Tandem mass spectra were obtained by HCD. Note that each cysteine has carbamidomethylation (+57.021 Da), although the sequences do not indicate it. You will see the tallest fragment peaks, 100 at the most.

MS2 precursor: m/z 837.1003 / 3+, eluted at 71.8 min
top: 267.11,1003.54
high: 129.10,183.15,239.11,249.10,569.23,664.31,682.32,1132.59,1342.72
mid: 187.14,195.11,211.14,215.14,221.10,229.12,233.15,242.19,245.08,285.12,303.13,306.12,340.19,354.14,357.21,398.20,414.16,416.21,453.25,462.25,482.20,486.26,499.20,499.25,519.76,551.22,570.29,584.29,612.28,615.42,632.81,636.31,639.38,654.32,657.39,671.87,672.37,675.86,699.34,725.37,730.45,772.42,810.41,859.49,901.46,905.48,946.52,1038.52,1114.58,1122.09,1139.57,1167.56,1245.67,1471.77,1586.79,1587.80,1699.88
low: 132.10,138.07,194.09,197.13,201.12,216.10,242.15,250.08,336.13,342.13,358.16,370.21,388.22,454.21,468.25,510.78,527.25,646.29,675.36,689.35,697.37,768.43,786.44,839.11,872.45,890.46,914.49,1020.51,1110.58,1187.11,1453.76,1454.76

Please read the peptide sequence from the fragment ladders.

The 3+ precursor ion, m/z 837.1003, has neutral mass 2508.279 Da.

y ladder from the C-terminus, baseline water + proton = 19.018:
y1 132.10: +113.08 = L/I
y2 233.15: +101.05 = T
y 615.42: +382.27 = a gap of unknown composition
y 730.45: +115.03 = D
y 859.49: +129.04 = E
y 946.52: +87.03 = S
y 1003.54: +57.02 = G
y 1132.59: +129.05 = E
y 1245.67: +113.08 = L/I
y 1342.72: +97.05 = P
y 1471.77: +129.05 = E
y 1586.79: +115.02 = D
y 1699.88: +113.09 = L/I
Final y -> MH+: 809.41 = a gap of unknown composition

b ladder, starting at 1.007 for a proton, read from the N-terminus:
b2 267.11: +266.10 = a mass that would fit E + H
b3 354.14: +87.03 = S
b 482.20: +128.06 = a mass that would fit Q, or A + G
b 569.23: +87.03 = S
b 682.32: +113.09 = L/I
b 810.41: +128.09 = K
b 1038.52: +228.11 = a mass that would fit D + L/I, or E + V, or M + P
b 1167.56: +129.04 = E

The steps fix <gap 266.10>S<gap 128.06>SLKLDEPLEGSED<gap 382.27>TL, where a mass stands for residues that they leave open. I and L are not distinguished.

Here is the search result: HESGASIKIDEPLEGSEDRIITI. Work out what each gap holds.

- HE: calculated 266.102, observed 266.10
- GA: calculated 128.059, observed 128.06
- RII: calculated 382.269, observed 382.27
Whole peptide: calculated 2508.271 Da, measured 2508.279.

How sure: almost certain, 99%
Peak identities: 267.11 -> b2, 1003.54 -> y9, 1342.72 -> y12, 682.32 -> b7, 1132.59 -> y10, 239.11 -> a2, 664.31 -> b7-18, 569.23 -> b6, 249.10 -> b2-18, 183.15 -> PL-28 internal, 615.42 -> y5, 482.20 -> b5, 233.15 -> y2, 519.76 -> b10^2, 551.22 -> b6-18, 654.32 -> a7, 1245.67 -> y11, 211.14 -> PL internal, 1587.80 -> y14 M+1, 730.45 -> y6, 1586.79 -> y14, 1167.56 -> b11, 462.25 -> b9^2, 810.41 -> b8, 285.12 -> b6^2, 946.52 -> y8, 340.19 -> EPL internal, 584.29 -> b11^2, 453.25 -> b9-18^2, 486.26 -> KIDE internal, 1471.77 -> y13, 354.14 -> b3, 1038.52 -> b10, 303.13 -> SGAS internal, 229.12 -> ID internal, 1114.58 -> y10-18, 215.14 -> y2-18, 1122.09 -> y21^2, 859.49 -> y7, 905.48 -> b9-18, 672.37 -> y12^2 M+1, 671.87 -> y12^2, 242.19 -> IK internal, 357.21 -> y6-17^2, 245.08 -> DE internal, 1139.57 -> a11, 1699.88 -> y15, 632.81 -> b12^2, 216.10 -> SGA internal, 342.13 -> DEP internal, 689.35 -> b13^2, 336.13 -> b3-18, 1454.76 -> y13-18 M+1, 358.16 -> IDE internal, 132.10 -> y1, 1453.76 -> y13-18, 454.21 -> a5, 1020.51 -> b10-18, 201.12 -> SI internal, 914.49 -> y16^2